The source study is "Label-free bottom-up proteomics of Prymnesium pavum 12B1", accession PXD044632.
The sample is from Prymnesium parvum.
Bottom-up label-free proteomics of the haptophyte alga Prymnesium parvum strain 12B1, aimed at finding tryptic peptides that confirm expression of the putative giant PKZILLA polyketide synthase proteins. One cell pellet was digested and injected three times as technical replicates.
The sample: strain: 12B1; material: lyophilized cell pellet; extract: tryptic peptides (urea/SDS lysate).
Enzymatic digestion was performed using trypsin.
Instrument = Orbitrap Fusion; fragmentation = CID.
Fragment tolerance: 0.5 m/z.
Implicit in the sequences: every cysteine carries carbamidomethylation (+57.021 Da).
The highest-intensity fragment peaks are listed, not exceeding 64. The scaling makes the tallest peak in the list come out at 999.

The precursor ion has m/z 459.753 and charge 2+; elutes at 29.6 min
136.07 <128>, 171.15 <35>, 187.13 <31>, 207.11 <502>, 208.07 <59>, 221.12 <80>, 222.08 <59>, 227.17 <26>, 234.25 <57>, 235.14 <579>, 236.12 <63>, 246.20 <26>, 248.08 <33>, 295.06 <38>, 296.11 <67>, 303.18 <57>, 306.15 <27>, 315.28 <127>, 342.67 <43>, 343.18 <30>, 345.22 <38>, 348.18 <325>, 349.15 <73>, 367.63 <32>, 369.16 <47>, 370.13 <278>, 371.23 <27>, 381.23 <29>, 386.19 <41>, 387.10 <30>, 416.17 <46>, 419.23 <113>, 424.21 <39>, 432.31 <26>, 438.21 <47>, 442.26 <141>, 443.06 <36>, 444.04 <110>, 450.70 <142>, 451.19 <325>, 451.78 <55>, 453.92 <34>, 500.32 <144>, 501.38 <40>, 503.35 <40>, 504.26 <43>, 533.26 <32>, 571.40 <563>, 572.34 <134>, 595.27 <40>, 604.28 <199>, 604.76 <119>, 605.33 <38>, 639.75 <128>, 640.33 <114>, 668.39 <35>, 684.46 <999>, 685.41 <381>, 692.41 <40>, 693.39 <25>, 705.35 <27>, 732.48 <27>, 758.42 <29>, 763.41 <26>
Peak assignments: 315.28 y3, 386.19 y4, 500.32 y5, 571.40 y6, 684.46 y7, 235.14 b2, 348.18 b3, 419.23 b4, 533.26 b5, 604.28 b6, 207.11 a2, 451.19 parent-H2O++, 136.07 immonium Y, 501.38 y5 isotope, 572.34 y6 isotope, 685.41 y7 isotope
Best match: AYLANAPAK
Confidence in the match: firm
PTMs: none
Elemental formula: C42H67N11O12
From protein: EF-hand domain-containing protein (AB1Y20_000058, A0AB34K3J8)
Residues: 147-155
Species: Prymnesium parvum